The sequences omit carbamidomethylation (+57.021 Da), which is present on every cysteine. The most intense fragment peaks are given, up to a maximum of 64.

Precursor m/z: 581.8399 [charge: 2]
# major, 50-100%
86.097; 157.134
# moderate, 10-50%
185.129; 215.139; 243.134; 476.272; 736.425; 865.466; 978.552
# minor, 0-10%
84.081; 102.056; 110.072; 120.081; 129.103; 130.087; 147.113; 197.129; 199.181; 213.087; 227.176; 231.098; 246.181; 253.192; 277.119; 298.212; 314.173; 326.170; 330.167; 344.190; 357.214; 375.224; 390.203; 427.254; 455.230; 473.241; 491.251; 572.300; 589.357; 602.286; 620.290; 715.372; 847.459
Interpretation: ALIEFLTEVK
Match probability: 99%
Formula: C55H91N11O16; Calculated monoisotopic mass: 1161.6645 Da; Bond coverage: 8 of 9; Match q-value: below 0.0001; Residues the ladder does not order: A1-L2
Assignments: {"84.081": "imm(K-NH3)", "86.097": "imm(L/I)", "102.056": "imm(E)", "120.081": "imm(F)", "129.103": "y(1)-H2O+", "130.087": "y(1)-NH3+", "147.113": "y(1)+", "157.134": "a(2)+", "185.129": "b(2)+", "197.129": "internal-LT-H2O", "199.181": "internal-LI-CO", "213.087": "internal-TE-H2O", "215.139": "internal-LT", "227.176": "internal-LI", "231.098": "internal-TE", "243.134": "internal-IE", "246.181": "y(2)+", "277.119": "internal-EF", "298.212": "b(3)+", "330.167": "internal-TEV", "357.214": "y(3)-H2O+", "375.224": "y(3)+", "390.203": "internal-IEF", "427.254": "b(4)+", "476.272": "y(4)+", "491.251": "internal-EFLT", "589.357": "y(5)+", "736.425": "y(6)+", "847.459": "y(7)-H2O+", "865.466": "y(7)+", "978.552": "y(8)+"}

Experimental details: Sample source (organism): Microbacterium sp. Conditions of this sample: strain: HG3. Peptides were generated by digestion with trypsin. These spectra were measured on Q Exactive HF.